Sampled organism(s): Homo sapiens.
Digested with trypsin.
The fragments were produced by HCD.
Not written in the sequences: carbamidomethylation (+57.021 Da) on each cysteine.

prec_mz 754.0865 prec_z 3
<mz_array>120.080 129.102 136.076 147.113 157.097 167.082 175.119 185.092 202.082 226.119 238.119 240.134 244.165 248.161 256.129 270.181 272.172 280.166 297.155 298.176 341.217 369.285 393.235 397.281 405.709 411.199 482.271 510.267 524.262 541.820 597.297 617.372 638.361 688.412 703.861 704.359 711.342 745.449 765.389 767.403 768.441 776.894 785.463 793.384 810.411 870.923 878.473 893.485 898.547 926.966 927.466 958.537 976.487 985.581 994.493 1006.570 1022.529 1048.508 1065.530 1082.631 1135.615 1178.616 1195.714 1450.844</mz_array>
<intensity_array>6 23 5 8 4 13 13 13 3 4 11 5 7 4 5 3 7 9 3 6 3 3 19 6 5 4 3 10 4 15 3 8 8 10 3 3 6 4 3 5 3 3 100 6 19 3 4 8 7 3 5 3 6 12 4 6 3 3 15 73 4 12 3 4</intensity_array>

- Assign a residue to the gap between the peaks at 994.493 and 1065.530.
  The residue mass of alanine (A) is 71.037, which matches the gap of 71.037.

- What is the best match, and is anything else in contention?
  (+43.01)-EKPQANVPSALPSLPAGSGLKR (0.99)

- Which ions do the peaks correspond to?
  int PS-CO 157.097 | int PS-H2O 167.082 | y1 175.119 | int PS 185.092 | int GSG 202.082 | int PQ 226.119 | int PSA-H2O 238.119 | int PSA 256.129 | int LPS-H2O 280.166 | int PQA 297.155 | int LPS 298.176 | y8^2 393.235 | b7^2 405.709 | int PQAN 411.199 | int PQANV 510.267 | b10-H2O^2 524.262 | y11^2 541.820 | b5 597.297 | y6 617.372 | y7 688.412 | b6 711.342 | y8-NH3 768.441 | y8 785.463 | b7-NH3 793.384 | b7 810.411 | y9 898.547 | b9-H2O 976.487 | y10 985.581 | b9 994.493 | b10-NH3 1048.508 | b10 1065.530 | y11 1082.631 | b11 1178.616 | y12 1195.714 | y15 1450.844

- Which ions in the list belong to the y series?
  y1, y6, y7, y8, y9, y10, y11, y12 and y15.

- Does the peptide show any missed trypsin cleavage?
  1, located after K21.